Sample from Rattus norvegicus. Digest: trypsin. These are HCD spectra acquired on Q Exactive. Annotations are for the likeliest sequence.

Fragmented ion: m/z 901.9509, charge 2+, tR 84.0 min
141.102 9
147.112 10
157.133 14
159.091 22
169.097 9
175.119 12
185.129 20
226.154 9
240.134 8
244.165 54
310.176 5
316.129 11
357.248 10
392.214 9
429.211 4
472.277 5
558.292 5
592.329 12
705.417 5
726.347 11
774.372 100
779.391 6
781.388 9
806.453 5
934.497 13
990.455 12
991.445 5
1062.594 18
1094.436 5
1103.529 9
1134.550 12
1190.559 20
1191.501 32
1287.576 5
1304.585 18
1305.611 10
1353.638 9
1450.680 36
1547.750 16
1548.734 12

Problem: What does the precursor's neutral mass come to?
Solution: Mass (neutral) 1801.887 Da, computed as (m/z − 1.00728) × 2.

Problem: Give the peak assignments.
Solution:
int(AP-CO) 141.102
y1 147.112
a2 157.133
int(AP) 169.097
b2 185.129
y2-H2O 226.154
y2 244.165
y3 357.248
int(APPY) 429.211
y4 472.277
int(PPYSL) 558.292
y14^2 774.372
y9 990.455
y10 1103.529
y11 1190.559
y12 1353.638
y13 1450.680
y14 1547.750

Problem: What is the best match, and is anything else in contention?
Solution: {"AIAPPYSLCQTGEDLPK": "99%"}